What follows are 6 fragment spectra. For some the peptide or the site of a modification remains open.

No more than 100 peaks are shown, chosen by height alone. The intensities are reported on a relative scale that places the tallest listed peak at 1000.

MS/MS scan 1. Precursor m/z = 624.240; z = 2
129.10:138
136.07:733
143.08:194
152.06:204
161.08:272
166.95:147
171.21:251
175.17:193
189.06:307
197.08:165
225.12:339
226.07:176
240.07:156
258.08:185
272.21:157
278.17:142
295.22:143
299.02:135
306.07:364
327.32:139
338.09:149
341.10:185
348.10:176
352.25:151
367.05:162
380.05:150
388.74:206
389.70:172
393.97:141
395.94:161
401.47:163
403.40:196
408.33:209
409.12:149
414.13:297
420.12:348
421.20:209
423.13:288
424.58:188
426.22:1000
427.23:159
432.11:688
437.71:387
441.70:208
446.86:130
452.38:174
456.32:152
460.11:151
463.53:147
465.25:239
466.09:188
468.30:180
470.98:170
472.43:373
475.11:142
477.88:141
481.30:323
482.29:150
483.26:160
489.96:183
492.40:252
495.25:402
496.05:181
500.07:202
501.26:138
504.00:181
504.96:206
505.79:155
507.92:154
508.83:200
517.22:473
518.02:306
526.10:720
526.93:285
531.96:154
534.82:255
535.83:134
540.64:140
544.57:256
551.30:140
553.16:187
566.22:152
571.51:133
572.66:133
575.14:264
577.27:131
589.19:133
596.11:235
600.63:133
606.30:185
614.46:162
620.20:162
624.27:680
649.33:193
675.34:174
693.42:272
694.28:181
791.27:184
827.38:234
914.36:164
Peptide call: STST[Phospho]PTS[Phospho]PGPR
Probability correct: 0.60
Alternative assignments: STS[Phospho]TPTS[Phospho]PGPR (confidence 0.25); S[Phospho]TSTPTS[Phospho]PGPR (confidence 0.05)
The doubt is over which residue is modified.
Marked peaks under the best match:
161.08	a2
175.17	y1
189.06	b2
258.08	b3-H2O
272.21	y2
426.22	y4
427.23	y4 13C
437.71	y8-H3PO4(2+)
481.30	y9-H3PO4(2+)
495.25	y5-H3PO4
693.42	y7-H3PO4
791.27	y7

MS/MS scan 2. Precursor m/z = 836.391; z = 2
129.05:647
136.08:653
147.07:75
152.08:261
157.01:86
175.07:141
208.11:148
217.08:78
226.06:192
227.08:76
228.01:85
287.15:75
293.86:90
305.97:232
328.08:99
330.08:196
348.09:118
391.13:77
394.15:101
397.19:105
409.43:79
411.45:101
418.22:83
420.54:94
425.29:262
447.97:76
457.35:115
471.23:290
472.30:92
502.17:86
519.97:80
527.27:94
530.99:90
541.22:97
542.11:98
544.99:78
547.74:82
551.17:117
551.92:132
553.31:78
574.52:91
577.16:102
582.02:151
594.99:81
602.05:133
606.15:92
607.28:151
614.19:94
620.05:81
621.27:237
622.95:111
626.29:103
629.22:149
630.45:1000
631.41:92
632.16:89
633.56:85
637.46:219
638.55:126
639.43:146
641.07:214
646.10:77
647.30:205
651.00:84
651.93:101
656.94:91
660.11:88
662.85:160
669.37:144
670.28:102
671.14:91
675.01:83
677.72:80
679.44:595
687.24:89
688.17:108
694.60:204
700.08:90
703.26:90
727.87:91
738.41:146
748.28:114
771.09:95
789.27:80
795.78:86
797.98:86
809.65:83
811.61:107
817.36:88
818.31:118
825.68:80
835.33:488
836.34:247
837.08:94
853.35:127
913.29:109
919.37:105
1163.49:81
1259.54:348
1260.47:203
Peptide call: DAKPPT[Phospho]EPTPSPQAR
Probability correct: 0.80
Alternative assignments: DAKPPTEPTPS[Phospho]PQAR (confidence 0.15); DAKPPTEPT[Phospho]PSPQAR (confidence 0.05)
The doubt is over which residue is modified.
Marked peaks under the best match:
157.01	y1-H2O
175.07	y1
287.15	a3
394.15	b4-H2O
471.23	y4
472.30	y4 13C
630.45	y12-H3PO4(2+)
679.44	y12(2+)
818.31	b8-H3PO4
853.35	y8
919.37	b9-H3PO4
1163.49	y10
1259.54	y12-H3PO4

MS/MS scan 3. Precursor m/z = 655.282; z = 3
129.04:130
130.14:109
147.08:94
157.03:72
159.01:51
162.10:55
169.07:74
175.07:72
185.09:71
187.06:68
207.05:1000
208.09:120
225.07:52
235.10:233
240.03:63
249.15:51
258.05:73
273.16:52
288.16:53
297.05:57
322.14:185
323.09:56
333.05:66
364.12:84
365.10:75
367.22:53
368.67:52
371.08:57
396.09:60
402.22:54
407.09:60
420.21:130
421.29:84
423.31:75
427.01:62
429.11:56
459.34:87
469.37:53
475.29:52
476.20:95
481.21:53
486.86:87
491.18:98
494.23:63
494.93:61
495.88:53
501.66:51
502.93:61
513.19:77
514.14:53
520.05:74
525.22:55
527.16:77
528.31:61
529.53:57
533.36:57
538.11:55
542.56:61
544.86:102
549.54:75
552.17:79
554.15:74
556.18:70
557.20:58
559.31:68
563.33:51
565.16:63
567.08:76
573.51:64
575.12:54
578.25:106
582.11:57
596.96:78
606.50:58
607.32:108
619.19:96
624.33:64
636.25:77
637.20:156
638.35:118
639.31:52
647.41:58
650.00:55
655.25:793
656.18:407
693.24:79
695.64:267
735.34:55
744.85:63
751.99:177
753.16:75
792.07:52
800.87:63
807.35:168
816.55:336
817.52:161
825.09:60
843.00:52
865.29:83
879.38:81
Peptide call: SFEILRGS[Phospho]DGEDSASGEK
Probability correct: 0.98
Marked peaks:
129.04	y1-H2O
147.08	y1
207.05	a2
235.10	b2
364.12	b3
420.21	y4
491.18	y5
494.23	b9-H3PO4(2+)
578.25	y6
693.24	y7
751.99	y15-H3PO4(2+)
800.87	y15(2+)
807.35	b15-H2O(2+)
816.55	b15(2+)
865.29	y16(2+)
879.38	y9

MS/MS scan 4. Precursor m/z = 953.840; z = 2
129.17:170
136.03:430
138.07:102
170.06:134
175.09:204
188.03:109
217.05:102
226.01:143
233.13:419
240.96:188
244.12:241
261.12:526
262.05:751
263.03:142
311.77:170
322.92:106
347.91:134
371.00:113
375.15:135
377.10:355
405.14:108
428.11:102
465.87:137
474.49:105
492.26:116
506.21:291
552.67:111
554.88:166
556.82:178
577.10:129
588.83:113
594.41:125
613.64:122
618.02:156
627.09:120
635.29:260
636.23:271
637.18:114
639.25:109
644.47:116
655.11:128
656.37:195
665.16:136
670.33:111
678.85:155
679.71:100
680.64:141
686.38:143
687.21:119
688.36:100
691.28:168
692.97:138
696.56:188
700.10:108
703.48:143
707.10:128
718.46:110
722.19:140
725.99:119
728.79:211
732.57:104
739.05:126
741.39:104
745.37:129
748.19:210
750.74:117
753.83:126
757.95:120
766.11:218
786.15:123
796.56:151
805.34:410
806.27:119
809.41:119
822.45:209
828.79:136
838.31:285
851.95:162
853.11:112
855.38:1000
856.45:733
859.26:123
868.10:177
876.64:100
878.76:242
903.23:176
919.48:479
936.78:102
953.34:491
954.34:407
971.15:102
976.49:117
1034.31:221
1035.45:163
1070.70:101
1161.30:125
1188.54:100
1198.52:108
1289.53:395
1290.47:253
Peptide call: MEEEGS[Phospho]EDNGLEEDSR with an M+1 precursor
Probability correct: 0.99
Marked peaks:
175.09	y1
233.13	a2
261.12	b2
262.05	y2
377.10	y3
506.21	y4
635.29	y5
748.19	y6
805.34	y7
806.27	y7 13C
919.48	y8
1034.31	y9
1035.45	y9 13C
1289.53	y12-H3PO4
1290.47	y12-H3PO4 13C

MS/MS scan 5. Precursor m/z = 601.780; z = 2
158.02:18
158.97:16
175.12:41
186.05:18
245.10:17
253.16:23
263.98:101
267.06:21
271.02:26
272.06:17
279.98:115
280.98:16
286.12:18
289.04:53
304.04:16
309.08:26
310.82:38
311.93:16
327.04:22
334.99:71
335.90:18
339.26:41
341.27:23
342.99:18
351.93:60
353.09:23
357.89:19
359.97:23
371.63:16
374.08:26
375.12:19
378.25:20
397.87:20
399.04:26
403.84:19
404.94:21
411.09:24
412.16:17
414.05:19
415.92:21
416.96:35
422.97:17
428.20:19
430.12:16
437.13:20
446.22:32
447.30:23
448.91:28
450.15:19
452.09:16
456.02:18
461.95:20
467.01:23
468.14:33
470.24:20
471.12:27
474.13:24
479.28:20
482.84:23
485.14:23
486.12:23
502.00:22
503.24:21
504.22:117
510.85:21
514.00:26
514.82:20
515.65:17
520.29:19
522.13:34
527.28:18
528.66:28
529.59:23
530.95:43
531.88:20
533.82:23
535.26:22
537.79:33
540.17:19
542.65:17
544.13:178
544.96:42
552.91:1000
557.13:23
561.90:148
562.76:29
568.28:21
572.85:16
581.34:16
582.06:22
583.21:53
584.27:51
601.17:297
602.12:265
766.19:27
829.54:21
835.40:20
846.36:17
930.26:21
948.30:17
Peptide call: unknown

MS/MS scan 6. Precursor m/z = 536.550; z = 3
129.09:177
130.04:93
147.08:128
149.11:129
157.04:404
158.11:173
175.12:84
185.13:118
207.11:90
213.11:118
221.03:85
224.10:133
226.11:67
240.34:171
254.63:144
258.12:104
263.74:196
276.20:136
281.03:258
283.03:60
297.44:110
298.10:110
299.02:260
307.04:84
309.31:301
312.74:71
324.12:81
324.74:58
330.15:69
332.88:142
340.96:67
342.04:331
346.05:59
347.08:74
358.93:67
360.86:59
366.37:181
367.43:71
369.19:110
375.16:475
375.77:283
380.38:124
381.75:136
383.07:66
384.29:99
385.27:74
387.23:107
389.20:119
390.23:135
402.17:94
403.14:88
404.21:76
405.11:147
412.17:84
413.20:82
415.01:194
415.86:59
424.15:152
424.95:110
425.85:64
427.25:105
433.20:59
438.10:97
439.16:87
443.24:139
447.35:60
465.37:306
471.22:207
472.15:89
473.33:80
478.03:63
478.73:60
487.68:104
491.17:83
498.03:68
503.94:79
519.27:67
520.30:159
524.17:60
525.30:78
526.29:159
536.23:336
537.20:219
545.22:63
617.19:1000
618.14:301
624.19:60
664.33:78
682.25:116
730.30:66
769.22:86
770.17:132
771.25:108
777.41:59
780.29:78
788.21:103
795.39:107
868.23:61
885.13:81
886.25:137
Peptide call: RKGS[Phospho]DS[Phospho]SIPDEEK
Probability correct: 0.55
Alternative assignments: RKGS[Phospho]DSS[Phospho]IPDEEK (confidence 0.40)
The doubt is over which residue is modified.
Marked peaks under the best match:
129.09	a1 or y1-H2O
147.08	y1
258.12	y2-H2O
263.74	b5-H3PO4(2+)
276.20	y2
309.31	y5(2+)
312.74	b5(2+)
324.12	b3-H2O
342.04	b3
347.08	b6-H3PO4(2+)
405.11	y3
447.35	b8-H3PO4(2+)
491.17	b4-H2O
520.30	y4
526.29	b5-H3PO4
617.19	y5
618.14	y5 13C
624.19	b5
682.25	b12-H3PO4(2+)
730.30	y6
780.29	b7-H3PO4

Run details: The specimen is from Mus musculus. Instrument used: Orbitrap Fusion Lumos. MS2 resolution: low (0.5 m/z tolerance).